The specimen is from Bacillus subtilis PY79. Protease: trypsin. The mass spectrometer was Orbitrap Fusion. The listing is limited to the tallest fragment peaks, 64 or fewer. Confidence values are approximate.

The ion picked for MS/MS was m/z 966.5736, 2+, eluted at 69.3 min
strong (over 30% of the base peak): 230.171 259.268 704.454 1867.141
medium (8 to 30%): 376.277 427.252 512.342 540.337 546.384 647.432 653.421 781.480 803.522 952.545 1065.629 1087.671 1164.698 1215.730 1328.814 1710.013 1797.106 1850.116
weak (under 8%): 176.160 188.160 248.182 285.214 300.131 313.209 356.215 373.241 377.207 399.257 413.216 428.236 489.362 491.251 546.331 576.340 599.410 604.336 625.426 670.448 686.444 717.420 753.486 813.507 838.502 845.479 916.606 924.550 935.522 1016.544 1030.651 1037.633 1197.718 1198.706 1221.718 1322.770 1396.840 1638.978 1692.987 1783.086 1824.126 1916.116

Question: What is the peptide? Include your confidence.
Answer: (+229.16)-M(+15.99)NIIQGNLVGTGLK(+229.16)
Estimated probability: 99%
Lower-ranked matches: n/a

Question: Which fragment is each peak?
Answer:
intact tag: 230.171
internal QGN: 300.131
y1: 376.277
b1: 377.207
internal IQGN: 413.216
b2-CH4SO: 427.252
y2: 489.362
b2: 491.251
b3-CH4SO: 540.337
y3: 546.384
a3: 576.340
b3: 604.336
y4: 647.432
b4-CH4SO: 653.421
y5-H2O: 686.444
y5: 704.454
b4: 717.420
b5-CH4SO: 781.480
y6: 803.522
b6-CH4SO: 838.502
b5: 845.479
y7: 916.606
b7-CH4SO: 952.545
b7: 1016.544
y8: 1030.651
b8-CH4SO: 1065.629
y9: 1087.671
b9-CH4SO: 1164.698
y10-H2O: 1197.718
y10-NH3: 1198.706
y10: 1215.730
b10-CH4SO: 1221.718
b11-CH4SO: 1322.770
y11: 1328.814

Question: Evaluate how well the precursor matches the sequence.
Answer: The error is +2.4 ppm, given a calculated m/z of 966.5713.

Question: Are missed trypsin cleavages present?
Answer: No.